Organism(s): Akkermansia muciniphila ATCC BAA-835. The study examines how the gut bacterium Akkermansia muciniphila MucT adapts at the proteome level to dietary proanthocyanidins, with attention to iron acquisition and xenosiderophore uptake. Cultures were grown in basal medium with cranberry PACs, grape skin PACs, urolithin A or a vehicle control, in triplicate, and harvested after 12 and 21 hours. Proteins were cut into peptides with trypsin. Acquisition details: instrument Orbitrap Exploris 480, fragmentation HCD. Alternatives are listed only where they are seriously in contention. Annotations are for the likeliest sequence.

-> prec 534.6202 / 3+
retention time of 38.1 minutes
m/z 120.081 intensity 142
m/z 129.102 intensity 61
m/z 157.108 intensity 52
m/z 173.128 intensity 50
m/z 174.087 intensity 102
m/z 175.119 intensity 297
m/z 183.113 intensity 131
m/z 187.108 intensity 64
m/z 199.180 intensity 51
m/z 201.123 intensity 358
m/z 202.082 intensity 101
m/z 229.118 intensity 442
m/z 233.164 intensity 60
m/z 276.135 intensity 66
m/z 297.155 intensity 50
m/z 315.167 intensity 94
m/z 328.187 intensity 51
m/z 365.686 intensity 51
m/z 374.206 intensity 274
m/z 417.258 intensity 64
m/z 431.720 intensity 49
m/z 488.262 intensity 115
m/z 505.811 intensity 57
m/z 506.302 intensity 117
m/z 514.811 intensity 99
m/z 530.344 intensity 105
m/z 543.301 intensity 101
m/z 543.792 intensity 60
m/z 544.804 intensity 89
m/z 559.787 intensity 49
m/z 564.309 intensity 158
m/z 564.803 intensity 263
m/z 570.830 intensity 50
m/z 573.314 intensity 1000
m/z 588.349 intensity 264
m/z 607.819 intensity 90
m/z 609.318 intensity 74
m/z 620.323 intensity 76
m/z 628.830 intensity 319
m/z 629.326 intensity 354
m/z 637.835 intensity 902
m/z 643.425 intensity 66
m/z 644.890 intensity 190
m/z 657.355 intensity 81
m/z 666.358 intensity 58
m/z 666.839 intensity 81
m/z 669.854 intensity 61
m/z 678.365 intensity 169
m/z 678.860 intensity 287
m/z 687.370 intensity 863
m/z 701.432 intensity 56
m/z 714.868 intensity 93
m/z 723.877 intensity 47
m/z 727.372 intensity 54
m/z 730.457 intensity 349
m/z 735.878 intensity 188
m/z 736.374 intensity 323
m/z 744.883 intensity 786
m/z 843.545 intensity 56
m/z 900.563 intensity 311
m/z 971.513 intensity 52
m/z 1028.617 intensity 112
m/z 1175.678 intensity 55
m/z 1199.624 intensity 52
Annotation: 157.108 [y1-H2O]; 175.119 [y1]; 201.123 [a2]; 229.118 [b2]; 328.187 [b3]; 374.206 [y5++]; 431.720 [y6++]; 488.262 [y7++]; 544.804 [y8++]; 564.309 [y9-H2O++]; 564.803 [y9-NH3++]; 573.314 [y9++]; 628.830 [y10-H2O++]; 629.326 [y10-NH3++]; 637.835 [y10++]; 678.365 [y11-H2O++]; 678.860 [y11-NH3++]; 687.370 [y11++]; 735.878 [y12-H2O++]; 736.374 [y12-NH3++]; 744.883 [y12++]
Best hit: LDVEGILDEMRRR
Estimated probability: 99%
Modified residues: none; Formula: C66H116N22O22S; Mass error: +2.0 ppm; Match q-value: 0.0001; Protein match: Small ribosomal subunit protein bS21 (rpsU, B2UNE2); Species: Akkermansia muciniphila; Observed mass: 1600.839 Da
Further peaks fit a co-eluting peptide: NSLLFQGISLINRK (3+), giving 202.082 [b2]; 315.167 [b3]; 417.258 [y3]; 530.344 [y4]; 643.425 [y5]; 730.457 [y6]; 843.545 [y7]; 900.563 [y8]; 1028.617 [y9]